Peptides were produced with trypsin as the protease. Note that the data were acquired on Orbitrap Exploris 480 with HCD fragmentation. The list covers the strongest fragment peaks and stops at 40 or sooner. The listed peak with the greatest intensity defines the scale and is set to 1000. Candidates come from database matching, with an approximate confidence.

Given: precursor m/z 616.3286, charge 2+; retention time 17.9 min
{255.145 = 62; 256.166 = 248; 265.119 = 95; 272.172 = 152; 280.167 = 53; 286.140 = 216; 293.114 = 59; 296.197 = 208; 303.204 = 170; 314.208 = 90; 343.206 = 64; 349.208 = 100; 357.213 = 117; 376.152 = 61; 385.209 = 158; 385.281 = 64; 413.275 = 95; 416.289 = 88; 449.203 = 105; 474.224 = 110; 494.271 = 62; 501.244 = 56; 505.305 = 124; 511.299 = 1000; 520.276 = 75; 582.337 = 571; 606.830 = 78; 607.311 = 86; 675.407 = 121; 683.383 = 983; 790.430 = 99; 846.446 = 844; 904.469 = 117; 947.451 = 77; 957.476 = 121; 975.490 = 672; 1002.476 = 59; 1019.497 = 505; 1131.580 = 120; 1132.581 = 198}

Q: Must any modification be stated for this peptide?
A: No, nothing to report.

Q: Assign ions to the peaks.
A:
y3: 349.208
y10-H2O^2: 501.244
y5: 505.305
y7: 675.407
y8: 790.430
y9: 904.469
y10-NH3: 1002.476
y10: 1019.497
y11: 1132.581

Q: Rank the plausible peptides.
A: VLDNDGLGVTTK (99%)

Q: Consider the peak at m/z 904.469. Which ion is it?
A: That's y9 at m/z 904.469, in other words the last 9 residues (NDGLGVTTK), charge 1+.

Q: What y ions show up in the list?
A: y3, y5, y7, y8, y9, y10 and y11.

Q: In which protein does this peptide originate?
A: DifB protein (difB, Q1CXR1), residues 52 to 63.

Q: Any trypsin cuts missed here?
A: Missed cleavages: none.